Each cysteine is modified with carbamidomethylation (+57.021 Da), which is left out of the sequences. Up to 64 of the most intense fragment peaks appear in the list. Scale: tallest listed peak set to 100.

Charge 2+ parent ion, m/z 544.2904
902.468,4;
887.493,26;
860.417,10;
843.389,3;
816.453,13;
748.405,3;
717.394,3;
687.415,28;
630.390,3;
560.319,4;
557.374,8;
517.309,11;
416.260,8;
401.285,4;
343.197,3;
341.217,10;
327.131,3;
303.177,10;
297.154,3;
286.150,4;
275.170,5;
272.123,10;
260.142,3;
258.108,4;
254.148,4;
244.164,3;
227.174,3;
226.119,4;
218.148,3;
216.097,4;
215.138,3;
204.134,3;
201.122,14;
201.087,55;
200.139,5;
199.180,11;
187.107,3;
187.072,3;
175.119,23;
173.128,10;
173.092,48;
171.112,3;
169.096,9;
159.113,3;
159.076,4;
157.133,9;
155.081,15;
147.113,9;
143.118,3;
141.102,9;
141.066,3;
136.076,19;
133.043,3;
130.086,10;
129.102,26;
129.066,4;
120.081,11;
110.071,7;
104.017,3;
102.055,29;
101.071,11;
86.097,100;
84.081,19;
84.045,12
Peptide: AEAEGLTLQR - 99%
PTMs: none | Elemental formula: C45H78N14O17 | Calculated mass: 1086.5669 Da | Error: -0.6 ppm | Backbone bonds with an ion: 8 of 9 | Precursor neutral mass: 1086.566 Da
Annotation:
902.468,4 "n/a";
887.493,26 "y8";
860.417,10 "n/a";
843.389,3 "n/a";
816.453,13 "y7";
748.405,3 "n/a";
717.394,3 "n/a";
687.415,28 "y6";
630.390,3 "y5";
560.319,4 "n/a";
557.374,8 "n/a";
517.309,11 "y4";
416.260,8 "y3";
401.285,4 "n/a";
343.197,3 "internal TLQ";
341.217,10 "n/a";
327.131,3 "n/a";
303.177,10 "y2";
297.154,3 "n/a";
286.150,4 "y2-NH3";
275.170,5 "n/a";
272.123,10 "b3";
260.142,3 "n/a";
258.108,4 "internal AEG";
254.148,4 "n/a";
244.164,3 "n/a";
227.174,3 "n/a";
226.119,4 "n/a";
218.148,3 "n/a";
216.097,4 "n/a";
215.138,3 "internal LT";
204.134,3 "n/a";
201.122,14 "n/a";
201.087,55 "b2";
200.139,5 "n/a";
199.180,11 "n/a";
187.107,3 "n/a";
187.072,3 "internal EG";
175.119,23 "y1";
173.128,10 "n/a";
173.092,48 "a2";
171.112,3 "internal GL";
169.096,9 "n/a";
159.113,3 "n/a";
159.076,4 "internal EG-CO";
157.133,9 "n/a";
155.081,15 "n/a";
147.113,9 "n/a";
143.118,3 "internal GL-CO";
141.102,9 "n/a";
141.066,3 "n/a";
136.076,19 "n/a";
133.043,3 "n/a";
130.086,10 "n/a";
129.102,26 "n/a";
129.066,4 "n/a";
120.081,11 "n/a";
110.071,7 "n/a";
104.017,3 "n/a";
102.055,29 "E immonium";
101.071,11 "Q immonium";
86.097,100 "L/I immonium";
84.081,19 "n/a";
84.045,12 "E-H2O immonium"

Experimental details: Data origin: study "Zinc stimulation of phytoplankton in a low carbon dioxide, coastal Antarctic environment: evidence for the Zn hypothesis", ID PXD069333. Conditions of this sample: organism: marine phytoplankton community (marine metagenome); material: seawater particulate biomass on GFF filter; setting: coastal Antarctic surface ocean, shipboard incubation. Cleavage enzyme: trypsin. What were the spectra measured on? Orbitrap Fusion.